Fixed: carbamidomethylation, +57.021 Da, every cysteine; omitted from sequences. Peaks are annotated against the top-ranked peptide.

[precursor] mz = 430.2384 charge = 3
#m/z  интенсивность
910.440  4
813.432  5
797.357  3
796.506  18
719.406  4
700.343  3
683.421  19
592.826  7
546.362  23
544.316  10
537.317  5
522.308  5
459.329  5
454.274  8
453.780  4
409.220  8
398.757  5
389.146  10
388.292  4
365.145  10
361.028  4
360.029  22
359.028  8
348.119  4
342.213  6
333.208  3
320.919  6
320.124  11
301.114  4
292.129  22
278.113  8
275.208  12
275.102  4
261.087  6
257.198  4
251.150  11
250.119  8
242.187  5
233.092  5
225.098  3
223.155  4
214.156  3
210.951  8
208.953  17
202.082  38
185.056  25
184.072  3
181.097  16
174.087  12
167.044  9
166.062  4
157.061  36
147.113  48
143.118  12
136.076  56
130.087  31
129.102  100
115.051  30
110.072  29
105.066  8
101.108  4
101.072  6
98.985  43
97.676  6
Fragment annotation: 147.113 y1 +K; 275.208 y2 +K; 388.292 y3 +L; 459.329 y4 +A; 546.362 y5 +S; 683.421 y6 +H; 342.213 y6^2; 796.506 y7 +L; 398.757 y7^2; 544.316 y9^2 +YQ; 202.082 b2 +SN; 365.145 b3 +Y; 129.102 y1-H2O; 130.087 y1-NH3; 257.198 y2-H2O; 333.208 y6-H2O^2; 453.780 y8-H2O^2; 454.274 y8-NH3^2; 592.826 y10-NH3^2; 184.072 b2-H2O; 185.056 b2-NH3; 348.119 b3-NH3; 174.087 a2; 223.155 int. LH-CO; 225.098 int. HS; 242.187 int. LK; 250.119 int. NY-CO; 251.150 int. LH; 278.113 int. NY; 292.129 int. YQ; 409.220 int. LHSA; 101.072 immonium Q; 101.108 immonium K; 110.072 immonium H; 136.076 immonium Y
Peptide matches:
1. SNYQLHSALKK, probability 99%
Molecular formula: C57H93N17O17
Theoretical neutral mass: 1287.6935 Da
Matched intensity: 65%
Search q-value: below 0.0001
From protein: Phosphatidylethanolamine-binding protein (LtaPh_3218800, A0A640KQW7)
Position in protein: 421-431
Precursor neutral mass: 1287.693 Da
Order not shown by the fragments: S1-N2

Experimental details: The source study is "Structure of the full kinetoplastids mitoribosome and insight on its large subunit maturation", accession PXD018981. The study's record names Leishmania tarentolae and Trypanosoma cruzi cruzi. Protein digestion was performed with trypsin. Fragmentation: HCD; instrument: Q Exactive.